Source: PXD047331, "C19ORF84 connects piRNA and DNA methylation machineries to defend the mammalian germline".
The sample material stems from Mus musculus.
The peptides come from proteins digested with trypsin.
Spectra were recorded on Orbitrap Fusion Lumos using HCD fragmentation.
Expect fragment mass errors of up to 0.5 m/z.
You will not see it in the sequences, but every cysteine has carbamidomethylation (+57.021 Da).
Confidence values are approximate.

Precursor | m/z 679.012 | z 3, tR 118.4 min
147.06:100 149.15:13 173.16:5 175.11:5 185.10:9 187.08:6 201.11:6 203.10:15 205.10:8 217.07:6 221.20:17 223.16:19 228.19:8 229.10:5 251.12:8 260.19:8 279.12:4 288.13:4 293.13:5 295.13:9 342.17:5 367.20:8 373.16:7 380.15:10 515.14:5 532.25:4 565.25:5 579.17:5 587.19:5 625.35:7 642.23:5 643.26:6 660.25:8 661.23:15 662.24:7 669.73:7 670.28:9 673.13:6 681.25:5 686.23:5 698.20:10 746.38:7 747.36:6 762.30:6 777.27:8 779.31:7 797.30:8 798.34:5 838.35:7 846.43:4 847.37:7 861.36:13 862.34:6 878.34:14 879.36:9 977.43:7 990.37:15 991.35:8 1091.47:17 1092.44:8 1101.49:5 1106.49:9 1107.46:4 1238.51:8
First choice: LNNPGTTVFTEDCNVLLK
Estimated probability: 99%
Molecular formula: C88H143N23O30S
Calculated mass: 2034.0092 Da
Share of listed intensity explained: 47%
Neutral mass: 2034.014 Da
Order not shown by the fragments: L1-N2, P4-T7, C13-V15
Labelled peaks:
147.06,y1
1091.47,y9
990.37,y8
861.36,y7
698.20,b7
670.28,a7
1092.44,y9 isotope
797.30,b8
228.19,b2
660.25,y11-H2O++
1238.51,y10
991.35,y8 isotope
260.19,y2
746.38,y6
838.35,y15-H2O++
847.37,y15++
779.31,b8-H2O
373.16,y3
862.34,y7 isotope
187.08,y3++
681.25,b7-NH3
342.17,b3
798.34,b8 isotope